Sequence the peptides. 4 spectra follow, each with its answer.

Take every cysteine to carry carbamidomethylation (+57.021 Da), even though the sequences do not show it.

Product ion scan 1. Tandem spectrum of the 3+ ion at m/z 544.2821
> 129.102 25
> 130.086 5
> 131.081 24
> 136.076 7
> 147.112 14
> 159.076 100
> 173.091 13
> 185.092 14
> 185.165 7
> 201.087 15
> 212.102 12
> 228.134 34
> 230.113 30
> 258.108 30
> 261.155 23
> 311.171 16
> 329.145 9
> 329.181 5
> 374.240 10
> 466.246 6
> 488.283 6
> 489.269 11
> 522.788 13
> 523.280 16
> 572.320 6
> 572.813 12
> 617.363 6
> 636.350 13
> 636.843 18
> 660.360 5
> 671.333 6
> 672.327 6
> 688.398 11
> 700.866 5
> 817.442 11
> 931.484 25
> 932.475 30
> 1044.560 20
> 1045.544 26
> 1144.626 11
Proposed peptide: TGAEGAVLDEAKN[Deamidated]INK
Confidence in the match: secure
Could also be: none
Interpreted peaks: y1 = 147.112; y2 = 261.155; y2²⁺ = 131.081; y3 = 374.240; y4 = 489.269; y5 = 617.363; y6 = 688.398; y7 = 817.442; y8 = 932.475; y9 = 1045.544; y9²⁺ = 523.280; y10 = 1144.626; y10²⁺ = 572.813; y12²⁺ = 636.843; b2 = 159.076; b3 = 230.113; y1-H2O = 129.102; y1-NH3 = 130.086; b3-H2O = 212.102; internal AE-CO = 173.091; internal AE = 201.087; internal IN = 228.134; internal GAE = 258.108; internal EAK-H2O = 311.171; internal AEGA = 329.145; internal EAK = 329.181

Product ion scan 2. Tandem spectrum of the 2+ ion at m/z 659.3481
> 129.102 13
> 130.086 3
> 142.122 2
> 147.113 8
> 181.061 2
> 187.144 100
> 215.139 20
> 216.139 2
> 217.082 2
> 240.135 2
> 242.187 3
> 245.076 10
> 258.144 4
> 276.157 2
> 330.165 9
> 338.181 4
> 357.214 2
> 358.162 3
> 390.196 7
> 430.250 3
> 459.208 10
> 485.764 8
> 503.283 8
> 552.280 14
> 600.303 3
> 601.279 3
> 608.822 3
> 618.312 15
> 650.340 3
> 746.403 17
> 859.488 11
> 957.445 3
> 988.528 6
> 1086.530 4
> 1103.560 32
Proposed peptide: TIDELKDLNQ[Deamidated]K
Confidence in the match: secure
Could also be: none
Interpreted peaks: y1 = 147.113; y2 = 276.157; y3 = 390.196; y4 = 503.283; y5 = 618.312; y6 = 746.403; y7 = 859.488; y7²⁺ = 430.250; y8 = 988.528; y9 = 1103.560; y9²⁺ = 552.280; y10²⁺ = 608.822; b2 = 215.139; b3 = 330.165; b4 = 459.208; y1-H2O = 129.102; y1-NH3 = 130.086; y2-H2O = 258.144; y5-H2O = 600.303; y5-NH3 = 601.279; y8-H2O²⁺ = 485.764; y9-NH3 = 1086.530; a2 = 187.144; prec-H2O²⁺ = 650.340; internal DE-CO = 217.082; internal LK = 242.187; internal DE = 245.076; internal LKD = 357.214; internal IDE = 358.162

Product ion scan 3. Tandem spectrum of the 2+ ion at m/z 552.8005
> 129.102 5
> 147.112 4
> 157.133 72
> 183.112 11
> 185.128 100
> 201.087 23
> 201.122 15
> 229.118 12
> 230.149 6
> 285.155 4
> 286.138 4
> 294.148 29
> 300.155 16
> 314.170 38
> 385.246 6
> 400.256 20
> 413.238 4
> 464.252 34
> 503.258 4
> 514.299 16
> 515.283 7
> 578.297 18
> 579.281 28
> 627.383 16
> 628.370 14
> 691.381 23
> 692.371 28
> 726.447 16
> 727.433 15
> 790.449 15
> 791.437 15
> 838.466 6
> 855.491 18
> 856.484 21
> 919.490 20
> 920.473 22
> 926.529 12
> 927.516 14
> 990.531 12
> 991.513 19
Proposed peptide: IAEVLN[Deamidated]GLM[Oxidation]K
Confidence in the match: probable
Could also be: none
Interpreted peaks: y1 = 147.112; y2 = 294.148; y4 = 464.252; y5 = 579.281; y7 = 791.437; y8 = 920.473; y9 = 991.513; b2 = 185.128; b3 = 314.170; b4 = 413.238; y1-H2O = 129.102; y2-CH4SO = 230.149; y4-CH4SO = 400.256; y5-CH4SO = 515.283; y7-CH4SO = 727.433; y9-CH4SO = 927.516; a2 = 157.133; a4 = 385.246; internal AE = 201.087; internal EV-CO = 201.122; internal EV = 229.118; internal LN[Deamidated]G = 286.138; internal AEV = 300.155

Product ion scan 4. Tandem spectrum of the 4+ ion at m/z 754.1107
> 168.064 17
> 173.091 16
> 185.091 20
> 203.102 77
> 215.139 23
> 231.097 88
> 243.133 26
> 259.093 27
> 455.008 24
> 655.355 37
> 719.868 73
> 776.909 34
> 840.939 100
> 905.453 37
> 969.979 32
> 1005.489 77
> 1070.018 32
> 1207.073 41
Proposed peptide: TELEETTAEAEEEIQ[Deamidated]ALTAHRDEIQR
Confidence in the match: probable
Could also be: none
Interpreted peaks: y11²⁺ = 655.355; y12²⁺ = 719.868; y14²⁺ = 840.939; y15²⁺ = 905.453; y16²⁺ = 969.979; y17²⁺ = 1005.489; y18²⁺ = 1070.018; b2 = 231.097; a2 = 203.102; internal TA = 173.091; internal LT = 215.139; internal EL = 243.133; internal EE = 259.093

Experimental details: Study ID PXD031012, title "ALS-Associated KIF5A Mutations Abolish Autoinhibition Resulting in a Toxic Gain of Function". Species: Homo sapiens. For digestion, trypsin was used.